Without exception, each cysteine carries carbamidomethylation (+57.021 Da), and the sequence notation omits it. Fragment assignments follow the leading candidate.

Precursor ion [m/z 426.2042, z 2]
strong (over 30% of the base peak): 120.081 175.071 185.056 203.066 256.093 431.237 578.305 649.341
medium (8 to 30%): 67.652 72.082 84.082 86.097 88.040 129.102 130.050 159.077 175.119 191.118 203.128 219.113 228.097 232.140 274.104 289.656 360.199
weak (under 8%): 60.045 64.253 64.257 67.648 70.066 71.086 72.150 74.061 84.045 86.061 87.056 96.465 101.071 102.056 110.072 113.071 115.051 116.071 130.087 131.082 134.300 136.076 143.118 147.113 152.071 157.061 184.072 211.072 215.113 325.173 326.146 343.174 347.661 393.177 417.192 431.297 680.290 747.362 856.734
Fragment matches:
431.237,y4
578.305,y5
256.093,b3-18
185.056,b2-18
175.071,a2
649.341,y6
120.081,imm(F)
203.066,b2
191.118,int AF-28
360.199,y3
274.104,b3
289.656,y5^2
232.140,y2
219.113,int AF
88.040,a1
175.119,y1
159.077,int SA
131.082,int SA-28
60.045,imm(S)
101.071,imm(Q)
325.173,y6^2
215.113,y2-17
84.045,imm(Q-17)
343.174,y3-17
Top candidate: DSAFAQGR 99%
Molecular formula: C35H54N12O13 | Mass error: +0.6 ppm | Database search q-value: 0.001 | Protein match: Rpl-41 (WBGene00097721, A0A454Y1K3) | Order not shown by the fragments: D1-S2

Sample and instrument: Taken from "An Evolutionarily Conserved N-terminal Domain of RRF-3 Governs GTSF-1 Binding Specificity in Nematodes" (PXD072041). The study covers Caenorhabditis briggsae and Pristionchus pacificus. The sample: material: whole animals (gravid adults); genotype: wild type; treatment: IgG control (rabbit IgG); time: adult; extract: immunoprecipitation. The proteins had been digested by trypsin. Fragment spectra were generated by HCD and measured on Q Exactive Plus.